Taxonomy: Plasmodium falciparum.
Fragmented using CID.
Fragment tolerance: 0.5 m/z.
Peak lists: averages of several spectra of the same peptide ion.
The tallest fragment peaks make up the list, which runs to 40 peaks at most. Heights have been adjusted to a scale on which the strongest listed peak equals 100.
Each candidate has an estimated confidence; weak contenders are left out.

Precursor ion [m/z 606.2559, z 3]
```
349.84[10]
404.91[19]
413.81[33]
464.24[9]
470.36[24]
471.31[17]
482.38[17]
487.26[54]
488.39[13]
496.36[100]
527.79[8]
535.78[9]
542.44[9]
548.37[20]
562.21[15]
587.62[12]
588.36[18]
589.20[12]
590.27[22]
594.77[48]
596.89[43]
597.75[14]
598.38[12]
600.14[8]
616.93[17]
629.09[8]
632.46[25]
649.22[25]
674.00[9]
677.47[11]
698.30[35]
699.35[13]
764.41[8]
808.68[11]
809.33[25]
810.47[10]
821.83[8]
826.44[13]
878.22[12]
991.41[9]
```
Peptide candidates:
#1 STM(ox)QGQDNIQINS(ph)ER (confident, 99%)
Modifications: oxidation on M3 and phosphorylation on S13; Molecular formula: C67H114N23O32PS; Monoisotopic mass: 1815.7459 Da; Share of listed intensity explained: 55%; Order not shown by the fragments: S1-Q4, G5-Q6, S13-E14
Fragment matches: 496.36 b9^2; 487.26 y4-H3PO4 or b9-H2O^2; 698.30 y5; 413.81 y6^2; 809.33 y6-NH3; 649.22 b6; 470.36 y7^2; 616.93 b11^2; 699.35 y5 isotope; 826.44 y6; 878.22 b8; 677.47 y11^2; 810.47 y6-NH3 isotope; 349.84 y5^2; 674.00 b12^2; 464.24 b4; 991.41 b9; 535.78 y9-H3PO4^2; 821.83 b14^2; 764.41 b7